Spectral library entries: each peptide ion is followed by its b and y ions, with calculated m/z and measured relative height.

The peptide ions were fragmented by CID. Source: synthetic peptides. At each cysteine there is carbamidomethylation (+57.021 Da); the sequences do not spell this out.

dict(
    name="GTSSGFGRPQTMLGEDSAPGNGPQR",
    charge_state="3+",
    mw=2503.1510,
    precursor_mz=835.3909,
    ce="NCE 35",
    ions=[(246.1084, 2, "b(3)"), (363.1881, 7, "y(7)^2"), (398.7067, 2, "y(8)^2"), (400.2303, 3, "y(3)"), (442.2227, 1, "y(9)^2"), (457.2518, 7, "y(4)"), (537.2303, 2, "b(6)"), (538.7596, 2, "b(11)^2"), (564.2574, 3, "y(11)^2"), (571.2947, 5, "y(5)"), (592.7682, 3, "y(12)^2"), (594.2518, 3, "b(7)"), (604.2798, 4, "b(12)^2"), (628.3162, 4, "y(6)"), (649.3102, 5, "y(13)^2"), (660.8219, 8, "b(13)^2"), (689.3326, 8, "b(14)^2"), (725.3689, 100, "y(7)"), (750.3529, 9, "b(8)"), (753.8539, 9, "b(15)^2"), (765.3543, 3, "y(15)^2"), (796.4060, 12, "y(8)"), (811.3674, 17, "b(16)^2"), (847.4057, 2, "b(9)"), (854.8834, 8, "b(17)^2"), (877.9100, 6, "y(17)^2"), (883.4380, 12, "y(9)"), (890.4020, 83, "b(18)^2"), (938.9283, 3, "b(19)^2"), (955.9605, 2, "y(18)^2"), (967.4391, 3, "b(20)^2"), (975.4643, 2, "b(10)"), (984.4713, 4, "y(19)^2"), (998.4650, 8, "y(10)"), (1024.4606, 14, "b(21)^2"), (1052.9713, 4, "b(22)^2"), (1058.0055, 3, "y(20)^2"), (1076.5120, 2, "b(11)"), (1086.5162, 7, "y(21)^2"), (1101.4977, 5, "b(23)^2"), (1127.5076, 2, "y(11)"), (1130.0322, 4, "y(22)^2"), (1165.5270, 5, "b(24)^2"), (1173.5482, 1, "y(23)^2"), (1184.5291, 7, "y(12)"), (1207.5525, 3, "b(12)"), (1297.6132, 2, "y(13)"), (1320.6365, 3, "b(13)"), (1377.6580, 2, "b(14)"), (1779.7966, 3, "b(18)")]
)

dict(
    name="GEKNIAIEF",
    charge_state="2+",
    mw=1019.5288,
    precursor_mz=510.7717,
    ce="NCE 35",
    ions=[(166.0863, 15, "y(1)"), (187.0713, 1, "b(2)"), (295.1288, 31, "y(2)"), (315.1663, 1, "b(3)"), (363.7109, 3, "b(7)^2"), (408.2129, 10, "y(3)"), (428.2322, 19, "b(8)^2"), (429.2092, 9, "b(4)"), (479.2500, 13, "y(4)"), (542.2933, 18, "b(5)"), (613.3304, 18, "b(6)"), (706.3770, 3, "y(6)"), (726.4145, 100, "b(7)"), (834.4720, 5, "y(7)"), (855.4570, 43, "b(8)")]
)

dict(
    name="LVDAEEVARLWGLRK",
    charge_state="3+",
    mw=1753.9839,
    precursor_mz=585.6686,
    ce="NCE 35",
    ions=[(213.1598, 6, "b(2)"), (328.1867, 2, "b(3)"), (464.7956, 3, "y(7)^2"), (473.3195, 4, "y(4)"), (492.2614, 4, "b(9)^2"), (500.3141, 3, "y(8)^2"), (528.2664, 2, "b(5)"), (549.8484, 4, "y(9)^2"), (614.3697, 10, "y(10)^2"), (659.3987, 2, "y(5)"), (670.3539, 1, "b(12)^2"), (678.8909, 12, "y(11)^2"), (714.4095, 16, "y(12)^2"), (771.9230, 100, "y(13)^2"), (772.4828, 98, "y(6)"), (804.9465, 2, "b(14)^2"), (821.4572, 14, "y(14)^2"), (1096.5997, 1, "b(10)")]
)

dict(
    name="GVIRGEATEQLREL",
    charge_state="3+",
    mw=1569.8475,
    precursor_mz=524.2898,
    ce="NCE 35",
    ions=[(213.6448, 1, "b(4)^2"), (261.1445, 3, "y(2)"), (265.6685, 2, "y(4)^2"), (329.6978, 9, "y(5)^2"), (342.1954, 3, "b(7)^2"), (392.7192, 13, "b(8)^2"), (394.2191, 9, "y(6)^2"), (417.2456, 34, "y(3)"), (426.2823, 5, "b(4)"), (444.7429, 11, "y(7)^2"), (457.2405, 29, "b(9)^2"), (480.2614, 43, "y(8)^2"), (483.3038, 2, "b(5)"), (530.3297, 33, "y(4)"), (573.2935, 2, "y(10)^2"), (577.8118, 28, "b(11)^2"), (612.3464, 6, "b(6)"), (651.3441, 3, "y(11)^2"), (655.8624, 23, "b(12)^2"), (658.3882, 39, "y(5)"), (683.3835, 12, "b(7)"), (707.8860, 15, "y(12)^2"), (720.3837, 100, "b(13)^2"), (757.4203, 2, "y(13)^2"), (784.4312, 13, "b(8)"), (787.4308, 10, "y(6)"), (888.4785, 1, "y(7)"), (913.4738, 6, "b(9)"), (1041.5323, 2, "b(10)")]
)

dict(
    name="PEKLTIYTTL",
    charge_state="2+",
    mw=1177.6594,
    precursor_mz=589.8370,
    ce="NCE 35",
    ions=[(227.1026, 16, "b(2)"), (233.1496, 33, "y(2)"), (334.1973, 26, "y(3)"), (341.7103, 3, "b(6)^2"), (355.1976, 10, "b(3)"), (423.2420, 8, "b(7)^2"), (468.2816, 28, "b(4)"), (473.7658, 4, "b(8)^2"), (497.2606, 46, "y(4)"), (524.2897, 100, "b(9)^2"), (541.3106, 2, "y(9)^2"), (569.3293, 45, "b(5)"), (610.3447, 13, "y(5)"), (682.4134, 84, "b(6)"), (711.3923, 11, "y(6)"), (824.4764, 2, "y(7)"), (845.4767, 78, "b(7)"), (946.5244, 46, "b(8)"), (952.5714, 20, "y(8)"), (1081.6140, 5, "y(9)")]
)

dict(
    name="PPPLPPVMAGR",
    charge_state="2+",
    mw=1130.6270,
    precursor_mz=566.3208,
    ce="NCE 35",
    ions=[(195.1128, 3, "b(2)"), (315.6732, 2, "y(6)^2"), (364.1996, 39, "y(7)^2"), (405.2496, 9, "b(4)"), (469.2680, 7, "y(9)^2"), (517.7944, 100, "y(10)^2"), (533.2864, 3, "y(5)"), (630.3392, 3, "y(6)"), (727.3920, 25, "y(7)"), (840.4760, 2, "y(8)"), (937.5288, 26, "y(9)"), (1034.5815, 2, "y(10)")]
)

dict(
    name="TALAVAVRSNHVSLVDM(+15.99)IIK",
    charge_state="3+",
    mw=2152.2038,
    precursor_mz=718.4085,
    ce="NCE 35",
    ions=[(260.1969, 1, "y(2)"), (286.1761, 5, "b(3)"), (357.2133, 6, "b(4)"), (367.7095, 2, "y(6)^2"), (456.2816, 6, "b(5)"), (467.7675, 2, "y(8)^2"), (517.3018, 5, "y(9)^2"), (520.3163, 10, "y(4)"), (527.3188, 5, "b(6)"), (560.8147, 50, "b(11)^2"), (585.8312, 9, "y(10)^2"), (610.3489, 41, "b(12)^2"), (626.3872, 7, "b(7)"), (635.3433, 8, "y(5)"), (642.8527, 9, "y(11)^2"), (653.8649, 22, "b(13)^2"), (686.3687, 23, "y(12)^2"), (710.4070, 24, "b(14)^2"), (734.4117, 9, "y(6)"), (759.9412, 9, "b(15)^2"), (764.4193, 10, "y(13)^2"), (782.4883, 7, "b(8)"), (813.9534, 22, "y(14)^2"), (817.4547, 14, "b(16)^2"), (847.4957, 15, "y(7)"), (849.4720, 39, "y(15)^2"), (869.5203, 7, "b(9)"), (890.9724, 18, "b(17)^2"), (899.0062, 39, "y(16)^2"), (934.5278, 100, "y(8)"), (947.5144, 18, "b(18)^2"), (983.5632, 17, "b(10)"), (991.0668, 15, "y(18)^2"), (1004.0564, 15, "b(19)^2"), (1026.5853, 1, "y(19)^2"), (1033.5962, 12, "y(9)"), (1120.6222, 3, "b(11)"), (1306.7227, 2, "b(13)")]
)

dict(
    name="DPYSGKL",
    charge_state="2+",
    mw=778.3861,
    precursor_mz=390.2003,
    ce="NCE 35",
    ions=[(132.1019, 11, "y(1)"), (213.0870, 32, "b(2)"), (260.1969, 4, "y(2)"), (284.1605, 52, "y(5)^2"), (317.2183, 37, "y(3)"), (324.6530, 10, "b(6)^2"), (332.6869, 58, "y(6)^2"), (376.1503, 40, "b(3)"), (404.2504, 79, "y(4)"), (463.1823, 23, "b(4)"), (520.2038, 6, "b(5)"), (567.3137, 100, "y(5)"), (648.2988, 23, "b(6)"), (664.3665, 1, "y(6)")]
)

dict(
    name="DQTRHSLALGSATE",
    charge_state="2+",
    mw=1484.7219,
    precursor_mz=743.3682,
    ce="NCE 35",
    ions=[(244.0928, 2, "b(2)"), (249.1081, 8, "y(2)"), (320.1452, 3, "y(3)"), (345.1405, 2, "b(3)"), (407.1772, 3, "y(4)"), (419.7119, 4, "b(7)^2"), (455.2305, 26, "b(8)^2"), (464.1987, 13, "y(5)"), (493.2511, 2, "y(10)^2"), (501.2416, 14, "b(4)"), (511.7725, 27, "b(9)^2"), (540.2833, 36, "b(10)^2"), (571.3016, 6, "y(11)^2"), (577.2828, 30, "y(6)"), (583.7993, 39, "b(11)^2"), (619.3178, 43, "b(12)^2"), (621.8255, 8, "y(12)^2"), (638.3005, 20, "b(5)"), (648.3199, 26, "y(7)"), (669.8417, 84, "b(13)^2"), (685.8548, 41, "y(13)^2"), (725.3325, 84, "b(6)"), (761.4039, 5, "y(8)"), (838.4166, 45, "b(7)"), (848.4360, 5, "y(9)"), (909.4537, 72, "b(8)"), (985.4949, 8, "y(10)"), (1022.5378, 100, "b(9)"), (1079.5592, 19, "b(10)"), (1141.5961, 3, "y(11)"), (1166.5913, 7, "b(11)"), (1237.6284, 9, "b(12)"), (1242.6437, 4, "y(12)")]
)

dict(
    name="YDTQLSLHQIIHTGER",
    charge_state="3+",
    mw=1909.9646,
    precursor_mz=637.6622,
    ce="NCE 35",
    ions=[(279.0975, 11, "b(2)"), (300.1484, 4, "y(5)^2"), (356.6905, 3, "y(6)^2"), (361.1830, 4, "y(3)"), (380.1452, 5, "b(3)"), (413.2325, 2, "y(7)^2"), (462.2307, 11, "y(4)"), (477.2618, 4, "y(8)^2"), (479.7351, 1, "b(8)^2"), (508.2038, 4, "b(4)"), (543.7643, 5, "b(9)^2"), (545.7913, 31, "y(9)^2"), (599.2896, 28, "y(5)"), (600.3064, 18, "b(10)^2"), (602.3333, 16, "y(10)^2"), (621.2878, 11, "b(5)"), (645.8493, 39, "y(11)^2"), (702.3913, 73, "y(12)^2"), (708.3199, 2, "b(6)"), (712.3737, 18, "y(6)"), (725.3779, 5, "b(12)^2"), (766.4206, 33, "y(13)^2"), (775.9017, 4, "b(13)^2"), (804.4125, 2, "b(14)^2"), (816.9445, 100, "y(14)^2"), (821.4039, 2, "b(7)"), (825.4577, 10, "y(7)"), (868.9338, 10, "b(15)^2"), (874.4579, 37, "y(15)^2"), (953.5163, 7, "y(8)"), (958.4629, 3, "b(8)"), (1086.5215, 2, "b(9)"), (1090.5752, 2, "y(9)"), (1199.6055, 3, "b(10)"), (1312.6896, 1, "b(11)")]
)

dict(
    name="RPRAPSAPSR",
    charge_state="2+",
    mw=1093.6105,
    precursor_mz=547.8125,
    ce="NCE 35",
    ions=[(175.1190, 4, "y(1)"), (254.1611, 6, "b(2)"), (262.1510, 1, "y(2)"), (359.2037, 4, "y(3)"), (368.7143, 4, "b(7)^2"), (410.2623, 4, "b(3)"), (417.2407, 2, "b(8)^2"), (421.2356, 10, "y(8)^2"), (430.2408, 3, "y(4)"), (460.7567, 10, "b(9)^2"), (469.7620, 100, "y(9)^2"), (481.2994, 8, "b(4)"), (517.2729, 4, "y(5)"), (578.3521, 3, "b(5)"), (614.3256, 10, "y(6)"), (685.3628, 13, "y(7)"), (736.4213, 1, "b(7)"), (841.4639, 10, "y(8)"), (920.5061, 4, "b(9)"), (938.5167, 13, "y(9)")]
)

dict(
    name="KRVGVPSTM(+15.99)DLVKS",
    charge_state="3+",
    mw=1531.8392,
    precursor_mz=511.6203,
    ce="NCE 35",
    ions=[(234.1448, 9, "y(2)"), (270.6844, 3, "b(5)^2"), (319.2108, 6, "b(6)^2"), (362.7269, 3, "b(7)^2"), (405.2073, 3, "y(7)^2"), (413.2507, 6, "b(8)^2"), (441.2932, 3, "b(4)"), (446.2973, 9, "y(4)"), (486.7684, 6, "b(9)^2"), (497.2497, 31, "y(9)^2"), (540.3616, 31, "b(5)"), (544.2819, 9, "b(10)^2"), (561.3243, 9, "y(5)"), (600.8239, 17, "b(11)^2"), (637.4144, 6, "b(6)"), (650.3581, 100, "b(12)^2"), (702.8794, 6, "y(13)^2"), (708.3597, 9, "y(6)"), (714.4056, 34, "b(13)^2"), (724.4464, 3, "b(7)"), (809.4073, 6, "y(7)"), (896.4393, 3, "y(8)")]
)